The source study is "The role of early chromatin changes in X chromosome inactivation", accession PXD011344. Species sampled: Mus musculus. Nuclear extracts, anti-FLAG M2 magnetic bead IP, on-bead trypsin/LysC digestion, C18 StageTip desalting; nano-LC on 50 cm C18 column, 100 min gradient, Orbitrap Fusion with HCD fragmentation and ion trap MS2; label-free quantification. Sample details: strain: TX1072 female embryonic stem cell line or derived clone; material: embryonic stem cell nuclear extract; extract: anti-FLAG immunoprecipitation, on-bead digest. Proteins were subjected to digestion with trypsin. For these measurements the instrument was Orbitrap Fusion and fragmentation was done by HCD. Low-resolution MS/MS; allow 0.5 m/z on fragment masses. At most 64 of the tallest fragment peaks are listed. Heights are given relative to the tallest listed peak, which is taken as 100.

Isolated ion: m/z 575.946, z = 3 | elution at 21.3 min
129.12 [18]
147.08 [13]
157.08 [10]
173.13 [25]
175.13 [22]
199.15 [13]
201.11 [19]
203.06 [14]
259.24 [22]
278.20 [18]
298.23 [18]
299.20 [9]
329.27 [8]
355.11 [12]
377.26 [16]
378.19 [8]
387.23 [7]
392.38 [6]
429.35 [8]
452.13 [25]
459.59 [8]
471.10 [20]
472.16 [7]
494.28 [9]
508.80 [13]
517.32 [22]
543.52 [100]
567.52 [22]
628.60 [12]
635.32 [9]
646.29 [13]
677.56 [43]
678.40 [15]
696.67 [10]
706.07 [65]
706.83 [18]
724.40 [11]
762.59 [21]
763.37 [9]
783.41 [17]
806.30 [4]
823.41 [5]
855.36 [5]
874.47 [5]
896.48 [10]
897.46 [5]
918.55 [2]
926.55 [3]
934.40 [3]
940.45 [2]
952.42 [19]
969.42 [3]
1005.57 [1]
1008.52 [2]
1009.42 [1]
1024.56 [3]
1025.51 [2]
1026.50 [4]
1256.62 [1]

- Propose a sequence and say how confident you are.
  SDLGPCEKIHDENLR
Match confidence: 99%

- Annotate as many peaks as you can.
  157.08 is y1-H2O | 175.13 is y1 | 203.06 is b2 | 298.23 is b3-H2O | 392.38 is y6++ | 452.13 is b5-H2O or y11+++ | 471.10 is y12+++ | 508.80 is y13+++ | 646.29 is y5 | 677.56 is y11++ | 706.07 is y12++ | 762.59 is y13++ | 783.41 is y6 | 896.48 is y7 | 897.46 is y7 13C | 926.55 is b9-NH3 | 1024.56 is y8 | 1256.62 is y10

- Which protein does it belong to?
  Luc7-like protein 3 (Luc7l3, Q5SUF2), residues 53 to 67.

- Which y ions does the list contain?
  y1, y5, y6, y7, y8, y10, y11, y12 and y13.